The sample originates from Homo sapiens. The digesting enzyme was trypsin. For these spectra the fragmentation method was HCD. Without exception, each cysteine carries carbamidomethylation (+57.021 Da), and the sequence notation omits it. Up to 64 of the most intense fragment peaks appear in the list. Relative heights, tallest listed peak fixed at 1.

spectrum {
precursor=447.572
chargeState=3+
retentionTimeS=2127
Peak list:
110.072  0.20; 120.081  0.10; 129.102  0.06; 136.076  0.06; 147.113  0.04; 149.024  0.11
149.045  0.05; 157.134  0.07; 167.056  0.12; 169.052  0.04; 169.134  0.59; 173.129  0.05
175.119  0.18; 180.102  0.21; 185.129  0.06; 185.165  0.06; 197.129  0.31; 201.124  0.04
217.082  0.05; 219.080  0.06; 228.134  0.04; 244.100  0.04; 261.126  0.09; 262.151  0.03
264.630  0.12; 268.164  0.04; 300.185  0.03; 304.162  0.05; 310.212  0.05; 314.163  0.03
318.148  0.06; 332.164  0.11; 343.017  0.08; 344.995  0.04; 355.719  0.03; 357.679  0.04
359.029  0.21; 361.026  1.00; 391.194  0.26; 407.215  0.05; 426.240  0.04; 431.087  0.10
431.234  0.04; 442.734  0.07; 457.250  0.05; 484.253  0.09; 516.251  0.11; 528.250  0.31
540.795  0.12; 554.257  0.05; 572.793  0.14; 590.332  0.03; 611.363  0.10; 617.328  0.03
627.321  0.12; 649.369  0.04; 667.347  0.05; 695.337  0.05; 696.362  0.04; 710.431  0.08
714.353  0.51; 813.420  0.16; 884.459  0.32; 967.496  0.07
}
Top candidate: PVLM[Oxidation]AVSVHSER (99%)
Mods: oxidation on M4
Calculated mass: 1339.6918 Da
Protein match: Epithelial sodium channel subunit delta (SCNN1D, P51172)
Position in protein: 278-289
Species: Homo sapiens
Precursor neutral mass: 1339.694 Da
Interpreted peaks: 175.119 y1, 304.162 y2, 391.194 y3, 528.250 y4, 264.630 y4++, 627.321 y5, 314.163 y5++, 714.353 y6, 357.679 y6++, 813.420 y7, 407.215 y7++, 884.459 y8, 442.734 y8++, 516.251 y9++, 572.793 y10++, 197.129 b2, 310.212 b3, 457.250 b4, 967.496 y9-CH4SO, 484.253 y9-CH4SO++, 540.795 y10-CH4SO++, 169.134 a2, 426.240 precursor-CH4SO+++, 217.082 int SE, 219.080 int M[Oxidation]A, 261.126 int LM[Oxidation], 318.148 int M[Oxidation]AV, 332.164 int LM[Oxidation]A, 431.234 int VLM[Oxidation]A, 110.072 imm H